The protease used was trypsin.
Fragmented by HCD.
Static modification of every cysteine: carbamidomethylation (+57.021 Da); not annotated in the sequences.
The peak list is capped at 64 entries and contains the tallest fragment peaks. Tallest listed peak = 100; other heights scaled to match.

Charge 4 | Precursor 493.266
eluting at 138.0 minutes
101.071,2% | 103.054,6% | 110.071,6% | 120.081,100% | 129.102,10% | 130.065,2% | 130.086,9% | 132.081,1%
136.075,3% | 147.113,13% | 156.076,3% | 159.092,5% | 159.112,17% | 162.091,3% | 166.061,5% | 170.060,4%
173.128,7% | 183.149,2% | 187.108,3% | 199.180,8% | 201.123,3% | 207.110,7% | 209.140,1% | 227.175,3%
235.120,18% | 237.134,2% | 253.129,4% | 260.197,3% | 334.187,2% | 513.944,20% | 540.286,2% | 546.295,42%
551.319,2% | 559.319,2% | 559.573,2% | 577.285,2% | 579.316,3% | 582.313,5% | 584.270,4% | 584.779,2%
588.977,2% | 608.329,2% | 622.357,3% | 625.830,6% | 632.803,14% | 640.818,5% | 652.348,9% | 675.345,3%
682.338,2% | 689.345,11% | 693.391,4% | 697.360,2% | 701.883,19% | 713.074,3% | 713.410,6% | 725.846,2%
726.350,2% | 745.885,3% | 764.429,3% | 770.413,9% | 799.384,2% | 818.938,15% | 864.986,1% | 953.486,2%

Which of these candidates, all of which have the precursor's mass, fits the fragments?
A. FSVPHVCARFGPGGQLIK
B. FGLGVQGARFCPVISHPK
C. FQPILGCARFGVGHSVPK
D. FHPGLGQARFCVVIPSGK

A

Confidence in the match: 0.99
Peaks accounted for: Imm-F at 120.081; y15+++ at 546.295; y14+++ at 513.944; y13++ at 701.883; internal PH at 235.120; internal SV-CO at 159.112; y15++ at 818.938; y1 at 147.113; y1-H2O at 129.102; y1-NH3 at 130.086; y12++ at 652.348; y14++ at 770.413; internal LI-CO at 199.180; a2 at 207.110; Imm-H at 110.071; internal SV at 187.108; y2 at 260.197; internal LI at 227.175; y16+++ at 579.316; internal VPH at 334.187; b14-H2O++ at 726.350; b15++ at 799.384; Imm-Q at 101.071; y17+++ at 608.329; internal HV at 237.134; internal HV-CO at 209.140